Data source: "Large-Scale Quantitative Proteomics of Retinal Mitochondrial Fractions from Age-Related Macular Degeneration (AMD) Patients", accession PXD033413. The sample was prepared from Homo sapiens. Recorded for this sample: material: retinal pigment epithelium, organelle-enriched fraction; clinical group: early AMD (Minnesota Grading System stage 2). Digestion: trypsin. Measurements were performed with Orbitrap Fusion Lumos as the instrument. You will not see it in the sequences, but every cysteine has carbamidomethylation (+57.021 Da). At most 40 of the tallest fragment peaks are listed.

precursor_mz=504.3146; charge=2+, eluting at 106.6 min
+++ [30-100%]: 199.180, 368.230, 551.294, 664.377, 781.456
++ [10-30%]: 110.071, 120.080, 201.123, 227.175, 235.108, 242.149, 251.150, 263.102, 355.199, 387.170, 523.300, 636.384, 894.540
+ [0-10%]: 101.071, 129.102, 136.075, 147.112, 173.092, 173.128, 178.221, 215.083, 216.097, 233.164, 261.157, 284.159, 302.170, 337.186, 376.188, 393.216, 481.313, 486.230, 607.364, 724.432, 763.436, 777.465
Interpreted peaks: 110.071 [imm H]; 199.180 [a_2]; 227.175 [b_2]; 251.150 [int. LH]; 368.230 [y_3]; 481.313 [y_4]; 724.432 [y_7]; 777.465 [b_8]; 781.456 [y_8]; 894.540 [y_9]
Interpretation: ILGGSVLHLV
Probability: 0.99
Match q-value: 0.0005
Source protein: Ubiquitin-like protein NEDD8 (NEDD8, Q15843)
Position in protein: 61-70
Neutral mass: 1006.615 Da
Cleavage: one end was not made by the enzyme
Residues whose order the peaks leave open: G4-V6, L9-V10